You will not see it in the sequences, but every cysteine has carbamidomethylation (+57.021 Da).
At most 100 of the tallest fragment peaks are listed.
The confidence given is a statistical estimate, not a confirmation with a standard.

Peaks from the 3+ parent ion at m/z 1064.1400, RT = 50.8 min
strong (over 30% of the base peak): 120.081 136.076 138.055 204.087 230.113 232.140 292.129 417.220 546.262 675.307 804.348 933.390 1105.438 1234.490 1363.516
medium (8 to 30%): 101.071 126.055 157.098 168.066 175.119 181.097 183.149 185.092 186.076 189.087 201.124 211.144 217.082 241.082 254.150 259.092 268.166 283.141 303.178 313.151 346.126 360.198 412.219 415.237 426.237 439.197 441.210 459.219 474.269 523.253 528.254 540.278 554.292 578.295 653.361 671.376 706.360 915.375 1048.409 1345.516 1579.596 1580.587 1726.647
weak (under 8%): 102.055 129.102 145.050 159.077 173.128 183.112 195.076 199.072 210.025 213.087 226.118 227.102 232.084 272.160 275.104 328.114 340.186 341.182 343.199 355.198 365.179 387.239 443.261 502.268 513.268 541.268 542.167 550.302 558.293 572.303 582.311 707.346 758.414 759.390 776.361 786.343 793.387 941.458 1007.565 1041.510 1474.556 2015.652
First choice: ISAATQVSPLGFYQFSEEEGDEEEEGGAGR with an M+1 precursor
Match confidence: 60%
Next best: ISAATQVSPLGFYQ[Deamidated]FSEEEGDEEEEGGAGR (prob. 30%)
The extra dalton could be deamidation or an isotope peak.
Protein match: Radial spoke head protein 6 homolog A (RSPH6A, Q9H0K4)
Position in protein: 488-517
Protein's organism: Homo sapiens
Precursor neutral mass: 3189.398 Da (M+1 peak)
Interpreted peaks under the best match: 175.119: y1 | 232.140: y2 | 303.178: y3 | 360.198: y4 | 417.220: y5 | 546.262: y6 | 675.307: y7 | 804.348: y8 | 933.390: y9 | 1048.409: y10 | 1105.438: y11 | 1234.490: y12 | 1363.516: y13 | 1579.596: y15 | 201.124: b2 | 272.160: b3 | 343.199: b4 | 572.303: b6 | 671.376: b7 | 528.254: y6-H2O | 786.343: y8-H2O | 915.375: y9-H2O | 1345.516: y13-H2O | 1474.556: y14-H2O | 183.112: b2-H2O | 254.150: b3-H2O | 426.237: b5-H2O | 554.292: b6-H2O | 653.361: b7-H2O | 173.128: a2 | 157.098: internal SP-CO | 159.077: internal SA | 183.149: internal PL-CO | 185.092: internal SP | 189.087: internal SE-CO | 199.072: internal SE-H2O | 211.144: internal PL | 217.082: internal SE | 230.113: internal TQ | 241.082: internal EE-H2O | 259.092: internal EE | 268.166: internal PLG | 292.129: internal YQ | 328.114: internal SEE-H2O | 346.126: internal SEE | 355.198: internal SPLG | 412.219: internal QVSP | 415.237: internal PLGF | 439.197: internal FYQ | 578.295: internal PLGFY | 706.360: internal PLGFYQ | 101.071: Q immonium | 102.055: E immonium | 120.081: F immonium | 136.076: Y immonium | 1580.587: y15 isotope

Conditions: The sample originates from Homo sapiens. Sample details: material: ejaculated spermatozoa. The digestion used trypsin. Method used for fragmentation: HCD.